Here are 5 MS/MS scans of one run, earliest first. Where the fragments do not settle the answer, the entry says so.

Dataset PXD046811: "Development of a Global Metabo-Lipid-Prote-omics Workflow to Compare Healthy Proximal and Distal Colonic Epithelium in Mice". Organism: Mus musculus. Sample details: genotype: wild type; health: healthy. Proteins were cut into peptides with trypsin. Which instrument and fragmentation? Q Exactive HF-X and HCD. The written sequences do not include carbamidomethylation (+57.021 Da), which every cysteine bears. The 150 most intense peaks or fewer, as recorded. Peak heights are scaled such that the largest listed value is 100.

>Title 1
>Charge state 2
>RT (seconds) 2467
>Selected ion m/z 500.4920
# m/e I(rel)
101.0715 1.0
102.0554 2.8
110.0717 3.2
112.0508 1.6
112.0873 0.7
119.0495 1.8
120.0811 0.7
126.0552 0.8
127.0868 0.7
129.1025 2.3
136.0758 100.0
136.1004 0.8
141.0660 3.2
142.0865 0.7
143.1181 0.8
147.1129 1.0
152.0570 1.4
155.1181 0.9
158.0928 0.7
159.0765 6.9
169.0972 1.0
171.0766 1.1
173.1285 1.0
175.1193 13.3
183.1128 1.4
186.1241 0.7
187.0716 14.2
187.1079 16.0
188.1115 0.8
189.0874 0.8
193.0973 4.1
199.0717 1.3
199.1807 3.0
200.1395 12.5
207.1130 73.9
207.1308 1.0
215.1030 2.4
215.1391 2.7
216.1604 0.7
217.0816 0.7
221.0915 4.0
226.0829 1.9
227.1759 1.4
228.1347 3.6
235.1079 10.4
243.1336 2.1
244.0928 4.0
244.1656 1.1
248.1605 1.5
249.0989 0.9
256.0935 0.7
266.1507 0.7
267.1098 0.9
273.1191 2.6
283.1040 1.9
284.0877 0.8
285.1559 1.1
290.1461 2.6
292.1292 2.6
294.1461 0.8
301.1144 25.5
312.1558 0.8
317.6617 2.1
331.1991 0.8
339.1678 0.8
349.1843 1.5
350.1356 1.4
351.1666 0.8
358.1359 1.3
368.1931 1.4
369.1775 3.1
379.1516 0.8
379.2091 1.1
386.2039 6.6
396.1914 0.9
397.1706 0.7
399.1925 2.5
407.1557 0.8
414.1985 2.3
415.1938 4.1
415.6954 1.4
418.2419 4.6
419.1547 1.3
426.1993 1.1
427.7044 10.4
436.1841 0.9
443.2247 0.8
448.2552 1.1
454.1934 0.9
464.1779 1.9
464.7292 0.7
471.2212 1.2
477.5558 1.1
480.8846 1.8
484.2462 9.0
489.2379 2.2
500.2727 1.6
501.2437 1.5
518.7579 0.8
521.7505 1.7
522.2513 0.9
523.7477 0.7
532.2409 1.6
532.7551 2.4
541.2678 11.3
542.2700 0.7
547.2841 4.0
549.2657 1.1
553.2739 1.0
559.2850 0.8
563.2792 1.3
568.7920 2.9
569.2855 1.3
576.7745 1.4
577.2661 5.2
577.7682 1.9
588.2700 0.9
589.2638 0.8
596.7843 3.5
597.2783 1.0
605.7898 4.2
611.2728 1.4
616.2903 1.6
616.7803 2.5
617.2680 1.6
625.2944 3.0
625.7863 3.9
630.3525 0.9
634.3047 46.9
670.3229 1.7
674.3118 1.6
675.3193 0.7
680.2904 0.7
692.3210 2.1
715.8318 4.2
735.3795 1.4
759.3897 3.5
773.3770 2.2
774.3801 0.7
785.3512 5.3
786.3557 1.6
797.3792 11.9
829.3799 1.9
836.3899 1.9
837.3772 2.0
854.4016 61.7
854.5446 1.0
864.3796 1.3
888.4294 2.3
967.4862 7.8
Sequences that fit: no reliable match
Part of the spectrum fits: AYGENIGYSEKDR, charge 3, m/z 501.24; its peaks: 175.12 y1 | 235.11 b2 | 290.15 y2 | 292.13 b3 | 418.24 y3 | 547.28 y4 | 797.38 y6 | 854.40 y7 | 967.49 y8

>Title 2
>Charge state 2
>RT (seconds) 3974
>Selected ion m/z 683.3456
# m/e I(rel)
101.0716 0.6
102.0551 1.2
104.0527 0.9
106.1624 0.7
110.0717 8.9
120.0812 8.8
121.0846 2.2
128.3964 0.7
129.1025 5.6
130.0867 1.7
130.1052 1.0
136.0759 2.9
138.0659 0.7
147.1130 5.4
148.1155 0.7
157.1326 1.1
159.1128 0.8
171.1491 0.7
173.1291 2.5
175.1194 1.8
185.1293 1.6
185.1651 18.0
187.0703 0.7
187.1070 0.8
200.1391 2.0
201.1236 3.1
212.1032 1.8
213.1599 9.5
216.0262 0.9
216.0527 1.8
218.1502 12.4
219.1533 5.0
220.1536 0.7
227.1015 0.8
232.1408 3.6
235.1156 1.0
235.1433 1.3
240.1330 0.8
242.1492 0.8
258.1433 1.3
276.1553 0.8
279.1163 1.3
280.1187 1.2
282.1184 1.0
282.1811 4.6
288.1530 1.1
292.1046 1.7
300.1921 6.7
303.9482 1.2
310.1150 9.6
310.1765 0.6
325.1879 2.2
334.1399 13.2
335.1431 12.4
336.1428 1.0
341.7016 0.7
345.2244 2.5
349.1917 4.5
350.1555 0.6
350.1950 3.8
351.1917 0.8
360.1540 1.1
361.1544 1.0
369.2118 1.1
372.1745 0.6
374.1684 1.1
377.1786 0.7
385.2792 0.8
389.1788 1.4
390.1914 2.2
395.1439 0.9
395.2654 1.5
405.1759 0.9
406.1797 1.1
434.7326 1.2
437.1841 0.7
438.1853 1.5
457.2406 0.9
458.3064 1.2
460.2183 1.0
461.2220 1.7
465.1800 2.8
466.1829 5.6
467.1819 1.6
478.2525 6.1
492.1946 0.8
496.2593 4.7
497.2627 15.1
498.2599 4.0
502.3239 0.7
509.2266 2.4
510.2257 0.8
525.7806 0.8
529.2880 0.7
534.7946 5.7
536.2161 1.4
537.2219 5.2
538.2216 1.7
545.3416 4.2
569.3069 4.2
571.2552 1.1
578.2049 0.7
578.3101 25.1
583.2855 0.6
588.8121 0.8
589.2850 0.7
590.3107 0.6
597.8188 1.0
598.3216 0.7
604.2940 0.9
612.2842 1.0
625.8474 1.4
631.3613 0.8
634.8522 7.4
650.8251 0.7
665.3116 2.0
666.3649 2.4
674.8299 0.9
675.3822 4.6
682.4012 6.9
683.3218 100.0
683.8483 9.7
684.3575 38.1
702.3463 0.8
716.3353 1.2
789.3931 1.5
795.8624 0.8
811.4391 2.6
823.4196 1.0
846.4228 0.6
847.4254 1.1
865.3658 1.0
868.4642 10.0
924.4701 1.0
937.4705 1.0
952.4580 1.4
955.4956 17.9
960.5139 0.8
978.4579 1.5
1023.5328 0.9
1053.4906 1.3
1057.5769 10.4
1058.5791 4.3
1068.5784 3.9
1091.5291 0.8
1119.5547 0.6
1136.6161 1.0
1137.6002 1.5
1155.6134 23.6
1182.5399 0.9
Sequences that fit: not identified

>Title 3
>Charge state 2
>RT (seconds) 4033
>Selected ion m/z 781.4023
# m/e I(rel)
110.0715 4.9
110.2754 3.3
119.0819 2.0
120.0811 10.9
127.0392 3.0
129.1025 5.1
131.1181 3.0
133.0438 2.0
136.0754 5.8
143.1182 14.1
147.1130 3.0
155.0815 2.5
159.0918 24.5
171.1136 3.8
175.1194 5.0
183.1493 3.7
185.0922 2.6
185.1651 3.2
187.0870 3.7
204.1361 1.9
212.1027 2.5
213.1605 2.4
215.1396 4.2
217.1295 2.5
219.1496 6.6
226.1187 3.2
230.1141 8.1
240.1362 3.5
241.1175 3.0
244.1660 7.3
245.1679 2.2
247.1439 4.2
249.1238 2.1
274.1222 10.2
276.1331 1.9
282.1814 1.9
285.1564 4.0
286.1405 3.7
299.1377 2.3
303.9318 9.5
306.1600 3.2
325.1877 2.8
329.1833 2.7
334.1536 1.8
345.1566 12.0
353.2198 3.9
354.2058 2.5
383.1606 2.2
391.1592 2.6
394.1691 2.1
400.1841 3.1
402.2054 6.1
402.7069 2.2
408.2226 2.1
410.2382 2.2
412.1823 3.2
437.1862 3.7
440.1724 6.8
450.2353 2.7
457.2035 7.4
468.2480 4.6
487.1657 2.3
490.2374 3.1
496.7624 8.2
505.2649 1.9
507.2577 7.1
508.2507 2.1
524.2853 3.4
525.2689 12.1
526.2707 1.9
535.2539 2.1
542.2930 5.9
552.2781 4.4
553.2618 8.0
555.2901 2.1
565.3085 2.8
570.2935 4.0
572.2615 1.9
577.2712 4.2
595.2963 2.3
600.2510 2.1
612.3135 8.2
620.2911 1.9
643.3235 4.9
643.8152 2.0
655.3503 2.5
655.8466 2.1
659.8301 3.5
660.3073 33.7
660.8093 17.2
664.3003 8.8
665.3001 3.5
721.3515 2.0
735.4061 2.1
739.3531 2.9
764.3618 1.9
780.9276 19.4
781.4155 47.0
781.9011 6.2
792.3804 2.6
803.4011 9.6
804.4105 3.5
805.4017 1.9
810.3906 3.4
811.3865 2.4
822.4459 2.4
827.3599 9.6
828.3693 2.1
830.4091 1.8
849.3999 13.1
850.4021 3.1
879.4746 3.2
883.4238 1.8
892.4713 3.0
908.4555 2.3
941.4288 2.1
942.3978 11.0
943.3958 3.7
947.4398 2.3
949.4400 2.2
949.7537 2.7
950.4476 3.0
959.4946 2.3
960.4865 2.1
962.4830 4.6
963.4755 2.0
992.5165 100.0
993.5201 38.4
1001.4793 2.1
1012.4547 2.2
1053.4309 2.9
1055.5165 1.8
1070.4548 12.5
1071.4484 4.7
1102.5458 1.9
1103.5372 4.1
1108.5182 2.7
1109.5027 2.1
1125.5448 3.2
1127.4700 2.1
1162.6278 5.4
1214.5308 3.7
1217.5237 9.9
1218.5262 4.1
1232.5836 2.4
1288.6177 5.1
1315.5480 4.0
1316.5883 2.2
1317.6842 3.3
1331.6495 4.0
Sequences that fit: no confident match

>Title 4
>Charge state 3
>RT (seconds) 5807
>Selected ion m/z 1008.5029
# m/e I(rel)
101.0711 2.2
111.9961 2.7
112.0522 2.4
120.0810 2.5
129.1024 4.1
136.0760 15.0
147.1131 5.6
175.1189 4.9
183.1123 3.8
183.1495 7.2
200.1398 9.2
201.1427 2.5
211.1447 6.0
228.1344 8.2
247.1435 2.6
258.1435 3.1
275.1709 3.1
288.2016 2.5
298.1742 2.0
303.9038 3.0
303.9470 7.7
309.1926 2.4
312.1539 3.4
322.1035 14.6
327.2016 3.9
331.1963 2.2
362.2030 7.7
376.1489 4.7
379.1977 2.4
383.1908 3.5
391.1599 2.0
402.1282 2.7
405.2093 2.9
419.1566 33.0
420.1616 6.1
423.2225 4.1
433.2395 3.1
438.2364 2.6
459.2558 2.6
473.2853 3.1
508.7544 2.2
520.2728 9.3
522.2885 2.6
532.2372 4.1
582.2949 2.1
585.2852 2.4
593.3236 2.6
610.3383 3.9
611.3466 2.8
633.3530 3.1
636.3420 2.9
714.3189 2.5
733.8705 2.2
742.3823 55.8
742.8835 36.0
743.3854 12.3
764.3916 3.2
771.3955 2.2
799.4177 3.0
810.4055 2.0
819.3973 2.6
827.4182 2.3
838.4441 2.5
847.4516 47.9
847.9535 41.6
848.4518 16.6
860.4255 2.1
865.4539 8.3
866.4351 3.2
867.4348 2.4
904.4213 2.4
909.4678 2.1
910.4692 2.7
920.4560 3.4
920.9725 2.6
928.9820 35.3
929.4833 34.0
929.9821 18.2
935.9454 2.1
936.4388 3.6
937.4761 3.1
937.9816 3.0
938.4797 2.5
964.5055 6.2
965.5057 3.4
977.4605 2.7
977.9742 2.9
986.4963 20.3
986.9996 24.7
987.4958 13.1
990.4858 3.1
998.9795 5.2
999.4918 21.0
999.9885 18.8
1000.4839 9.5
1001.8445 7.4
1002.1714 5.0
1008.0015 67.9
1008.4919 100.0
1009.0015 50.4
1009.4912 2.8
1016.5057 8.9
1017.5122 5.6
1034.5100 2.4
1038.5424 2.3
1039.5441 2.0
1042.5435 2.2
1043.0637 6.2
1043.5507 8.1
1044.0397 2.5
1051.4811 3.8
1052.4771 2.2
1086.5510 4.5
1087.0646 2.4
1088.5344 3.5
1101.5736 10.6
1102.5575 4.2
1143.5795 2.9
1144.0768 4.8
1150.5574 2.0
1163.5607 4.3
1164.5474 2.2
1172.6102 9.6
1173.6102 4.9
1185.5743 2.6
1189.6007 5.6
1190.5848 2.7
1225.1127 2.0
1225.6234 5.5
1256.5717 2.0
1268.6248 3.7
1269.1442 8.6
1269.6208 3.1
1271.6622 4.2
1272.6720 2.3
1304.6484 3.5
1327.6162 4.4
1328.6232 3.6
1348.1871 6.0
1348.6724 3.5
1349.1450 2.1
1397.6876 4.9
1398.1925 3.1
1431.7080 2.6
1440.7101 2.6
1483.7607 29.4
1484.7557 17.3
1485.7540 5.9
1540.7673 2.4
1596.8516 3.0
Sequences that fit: unidentified
Part of the spectrum fits: SPLSAEELTAIEDEGVLDK, charge 2, m/z 1008.51; its peaks: 147.11 y1 | 298.17 b3 | 585.29 b6 | 827.42 b8 | 904.42 y8 | 1017.51 y9 | 1189.60 y11

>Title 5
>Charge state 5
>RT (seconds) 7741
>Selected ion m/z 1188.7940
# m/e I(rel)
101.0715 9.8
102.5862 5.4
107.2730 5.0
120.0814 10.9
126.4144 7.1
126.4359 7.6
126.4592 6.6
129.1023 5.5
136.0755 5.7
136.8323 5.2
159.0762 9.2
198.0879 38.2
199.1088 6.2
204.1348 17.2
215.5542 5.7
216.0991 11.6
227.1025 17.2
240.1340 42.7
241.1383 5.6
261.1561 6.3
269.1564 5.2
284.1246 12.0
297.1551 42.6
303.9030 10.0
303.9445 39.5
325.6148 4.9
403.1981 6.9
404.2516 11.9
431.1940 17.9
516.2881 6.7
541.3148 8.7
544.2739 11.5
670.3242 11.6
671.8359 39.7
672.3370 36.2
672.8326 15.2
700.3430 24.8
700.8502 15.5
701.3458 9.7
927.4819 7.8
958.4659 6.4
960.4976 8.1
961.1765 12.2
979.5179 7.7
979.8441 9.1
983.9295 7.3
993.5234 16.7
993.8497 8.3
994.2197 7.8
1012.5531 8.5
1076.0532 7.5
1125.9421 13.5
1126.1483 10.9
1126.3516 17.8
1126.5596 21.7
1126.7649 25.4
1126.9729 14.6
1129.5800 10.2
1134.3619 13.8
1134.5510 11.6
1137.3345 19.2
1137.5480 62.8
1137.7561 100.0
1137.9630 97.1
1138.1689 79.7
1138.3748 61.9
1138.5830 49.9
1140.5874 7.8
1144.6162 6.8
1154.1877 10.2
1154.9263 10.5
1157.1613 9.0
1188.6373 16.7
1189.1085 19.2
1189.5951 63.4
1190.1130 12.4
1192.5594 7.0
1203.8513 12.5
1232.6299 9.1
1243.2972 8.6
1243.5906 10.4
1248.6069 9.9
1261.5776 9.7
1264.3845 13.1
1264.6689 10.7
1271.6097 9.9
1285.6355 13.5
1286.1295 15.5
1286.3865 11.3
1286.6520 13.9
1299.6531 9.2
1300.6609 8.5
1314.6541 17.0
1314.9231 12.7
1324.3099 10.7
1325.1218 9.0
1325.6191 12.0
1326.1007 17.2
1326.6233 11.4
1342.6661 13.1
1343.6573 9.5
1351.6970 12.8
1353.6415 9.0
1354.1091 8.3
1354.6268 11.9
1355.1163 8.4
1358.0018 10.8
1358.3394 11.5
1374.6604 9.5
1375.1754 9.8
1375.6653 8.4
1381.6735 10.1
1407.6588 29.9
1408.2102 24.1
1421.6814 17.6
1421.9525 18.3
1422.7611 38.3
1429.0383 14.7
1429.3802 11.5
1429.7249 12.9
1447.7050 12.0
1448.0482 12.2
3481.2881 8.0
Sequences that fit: no reliable match